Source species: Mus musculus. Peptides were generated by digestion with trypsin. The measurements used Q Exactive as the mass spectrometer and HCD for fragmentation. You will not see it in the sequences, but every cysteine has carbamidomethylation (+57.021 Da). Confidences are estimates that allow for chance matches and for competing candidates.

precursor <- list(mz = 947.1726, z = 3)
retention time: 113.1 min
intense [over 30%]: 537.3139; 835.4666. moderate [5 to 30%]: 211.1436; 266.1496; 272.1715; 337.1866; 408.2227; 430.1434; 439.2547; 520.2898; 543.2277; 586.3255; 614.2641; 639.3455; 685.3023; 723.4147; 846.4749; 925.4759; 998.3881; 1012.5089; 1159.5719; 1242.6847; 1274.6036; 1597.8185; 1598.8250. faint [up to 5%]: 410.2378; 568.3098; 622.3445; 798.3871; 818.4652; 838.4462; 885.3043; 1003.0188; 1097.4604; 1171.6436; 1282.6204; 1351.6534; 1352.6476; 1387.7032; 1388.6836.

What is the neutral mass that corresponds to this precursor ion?
2838.496 Da, i.e. (m/z − 1.00728) × 3.

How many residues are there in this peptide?
Its length is 30 residues.

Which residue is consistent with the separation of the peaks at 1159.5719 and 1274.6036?
The gap equals 115.0317 and corresponds to aspartate (D), which has a residue mass of 115.0269.

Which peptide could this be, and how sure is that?
PAAGLSAAPVPPAAAPLLDFSSDSVPPAPR, 99%

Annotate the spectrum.
537.3139 (y5), 835.4666 (b10), 639.3455 (b8), 1242.6847 (b15), 272.1715 (y2), 439.2547 (PLLD internal), 266.1496 (PPA internal), 1274.6036 (y12), 337.1866 (PPAA internal), 408.2227 (PPAAA internal), 1598.8250 (y15 isotope), 1012.5089 (y10), 723.4147 (y7), 1597.8185 (y15), 925.4759 (y9), 1159.5719 (y11), 211.1436 (PL internal), 586.3255 (PLLDF internal), 520.2898 (y5-NH3), 1003.0188 (y20 2+), 410.2378 (b5), 838.4462 (y8), 568.3098 (b7), 1171.6436 (b14)

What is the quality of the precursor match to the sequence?
The error is +1.5 ppm relative to the theoretical m/z of 947.1711.